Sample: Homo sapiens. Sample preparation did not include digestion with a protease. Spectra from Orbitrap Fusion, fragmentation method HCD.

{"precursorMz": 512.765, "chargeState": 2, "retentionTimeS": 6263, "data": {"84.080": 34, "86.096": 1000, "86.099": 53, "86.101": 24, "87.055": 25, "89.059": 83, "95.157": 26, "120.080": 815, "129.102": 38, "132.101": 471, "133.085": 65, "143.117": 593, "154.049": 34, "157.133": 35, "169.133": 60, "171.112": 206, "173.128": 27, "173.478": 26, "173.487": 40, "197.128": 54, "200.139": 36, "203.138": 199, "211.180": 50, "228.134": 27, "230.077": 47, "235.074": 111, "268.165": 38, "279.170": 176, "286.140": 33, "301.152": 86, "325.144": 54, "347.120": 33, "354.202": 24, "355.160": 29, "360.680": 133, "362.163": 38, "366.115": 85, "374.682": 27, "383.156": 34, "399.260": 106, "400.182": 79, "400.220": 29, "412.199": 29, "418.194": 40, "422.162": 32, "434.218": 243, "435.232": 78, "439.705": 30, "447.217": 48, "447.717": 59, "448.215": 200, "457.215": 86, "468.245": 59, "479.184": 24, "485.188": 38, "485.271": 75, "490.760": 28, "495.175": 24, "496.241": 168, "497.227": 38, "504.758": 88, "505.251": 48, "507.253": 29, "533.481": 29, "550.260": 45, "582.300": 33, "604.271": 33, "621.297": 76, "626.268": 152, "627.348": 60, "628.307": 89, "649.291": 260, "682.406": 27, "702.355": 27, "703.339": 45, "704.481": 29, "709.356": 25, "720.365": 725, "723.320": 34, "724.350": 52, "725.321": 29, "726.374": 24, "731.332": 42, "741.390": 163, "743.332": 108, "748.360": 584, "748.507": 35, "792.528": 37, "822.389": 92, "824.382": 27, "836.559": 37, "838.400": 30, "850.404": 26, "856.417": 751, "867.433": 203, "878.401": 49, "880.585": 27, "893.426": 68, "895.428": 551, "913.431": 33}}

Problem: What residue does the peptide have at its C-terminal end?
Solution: Leucine or isoleucine, written L/I.

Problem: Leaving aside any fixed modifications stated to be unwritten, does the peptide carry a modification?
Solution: Yes. Modification list: oxidation on M2.

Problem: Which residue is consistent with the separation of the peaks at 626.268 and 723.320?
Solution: Between the peaks lies a gap of 97.052, matching proline (P), for which the residue mass is 97.053.

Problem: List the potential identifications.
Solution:
#1 SM[Oxidation]MFIPVAL, probable, 95%
#2 SMM[Oxidation]FIPVAL, unlikely, 5%
Too few site-determining ions to place the modification firmly.

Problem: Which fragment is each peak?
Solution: {"86.096": "immonium L/I", "120.080": "immonium F", "132.101": "y1", "203.138": "y2", "235.074": "b2", "268.165": "PVA internal", "366.115": "b3", "399.260": "y4", "495.175": "b4-H2O", "626.268": "b5", "723.320": "b6", "822.389": "b7", "893.426": "b8"}

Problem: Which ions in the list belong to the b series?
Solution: b2, b3, b5, b6, b7 and b8.